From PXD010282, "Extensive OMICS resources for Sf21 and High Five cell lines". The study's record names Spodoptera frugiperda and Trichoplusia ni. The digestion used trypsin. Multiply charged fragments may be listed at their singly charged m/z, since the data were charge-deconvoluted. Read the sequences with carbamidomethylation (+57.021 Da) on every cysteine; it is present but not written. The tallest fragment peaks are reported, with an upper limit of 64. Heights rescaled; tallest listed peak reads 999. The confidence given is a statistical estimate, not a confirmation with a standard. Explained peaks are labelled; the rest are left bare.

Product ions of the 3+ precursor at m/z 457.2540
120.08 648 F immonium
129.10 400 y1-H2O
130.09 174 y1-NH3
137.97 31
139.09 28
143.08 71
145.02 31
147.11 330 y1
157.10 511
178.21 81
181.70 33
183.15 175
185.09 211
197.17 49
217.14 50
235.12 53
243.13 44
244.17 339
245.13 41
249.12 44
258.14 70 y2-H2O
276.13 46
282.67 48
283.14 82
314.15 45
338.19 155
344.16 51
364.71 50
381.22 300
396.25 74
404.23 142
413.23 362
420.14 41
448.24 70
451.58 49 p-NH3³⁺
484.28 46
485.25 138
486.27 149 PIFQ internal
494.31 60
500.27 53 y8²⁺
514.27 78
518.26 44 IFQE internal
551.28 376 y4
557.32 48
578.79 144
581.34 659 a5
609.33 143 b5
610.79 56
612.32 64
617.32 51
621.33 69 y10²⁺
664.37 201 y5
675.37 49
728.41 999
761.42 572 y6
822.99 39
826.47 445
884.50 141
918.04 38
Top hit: KLETHPIFQEK (99%)
Modifications: none | Monoisotopic mass: 1368.7402 Da | Precursor mass error: +0.0 ppm | Share of listed intensity explained: 41% | Backbone bonds with an ion: 6 of 10 | Protein: Uncharacterized protein LOC113505076 (LOC113505076, A0A7E5WT99) | Protein positions: 1089-1099 | Organism: Trichoplusia ni | Measured neutral mass: 1368.740 Da